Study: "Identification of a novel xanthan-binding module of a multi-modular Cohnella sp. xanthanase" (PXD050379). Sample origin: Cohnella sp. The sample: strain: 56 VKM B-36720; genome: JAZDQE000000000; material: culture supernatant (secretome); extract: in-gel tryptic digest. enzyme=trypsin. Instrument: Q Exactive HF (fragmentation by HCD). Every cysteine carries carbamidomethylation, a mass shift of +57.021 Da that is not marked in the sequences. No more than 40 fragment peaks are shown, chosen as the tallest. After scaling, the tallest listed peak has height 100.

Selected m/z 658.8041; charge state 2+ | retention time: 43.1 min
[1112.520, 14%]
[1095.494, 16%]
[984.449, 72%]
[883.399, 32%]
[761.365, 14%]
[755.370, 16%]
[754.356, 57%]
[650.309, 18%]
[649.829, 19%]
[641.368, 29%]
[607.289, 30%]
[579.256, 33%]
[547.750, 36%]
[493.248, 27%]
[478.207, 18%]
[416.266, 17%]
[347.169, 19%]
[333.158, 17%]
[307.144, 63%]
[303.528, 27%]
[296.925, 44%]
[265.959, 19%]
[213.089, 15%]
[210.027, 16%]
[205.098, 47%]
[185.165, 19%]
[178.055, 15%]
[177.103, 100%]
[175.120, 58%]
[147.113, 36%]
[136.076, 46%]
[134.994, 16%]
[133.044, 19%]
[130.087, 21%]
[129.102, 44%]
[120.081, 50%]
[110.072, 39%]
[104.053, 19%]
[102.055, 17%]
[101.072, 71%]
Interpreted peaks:
- 101.072: immonium Q
- 102.055: immonium E
- 120.081: immonium F
- 129.102: y1-18
- 130.087: y1-17
- 133.044: immonium C(cam)
- 147.113: y1
- 177.103: a2
- 205.098: b2
- 307.144: y2
- 333.158: b3
- 493.248: y4
- 547.750: y9-18(2+)
- 607.289: y5
- 754.356: y6
- 883.399: y7
- 984.449: y8
- 1095.494: y9-17
- 1112.520: y9
Interpretation: GFQTEFNSVCK
Reliability: very strong, 99%
Mods: only the fixed ones | Molecular formula: C57H85N15O19S | Calculated mass: 1315.5867 Da | Precursor error: +5.3 ppm | Explained intensity: 60% | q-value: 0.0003 | From protein: ASCH domain-containing protein (KB449_25210, A0ABT6TNE9) | Residues: 2-12 | Precursor neutral mass: 1315.594 Da | Order not shown by the fragments: G1-F2, S8-V9
Likely co-fragmented peptide: RLETTCIYVTHDQTEAMTMGDR (4+), giving y1 175.120, y3 347.169, y4 478.207, y5 579.256, b6 761.365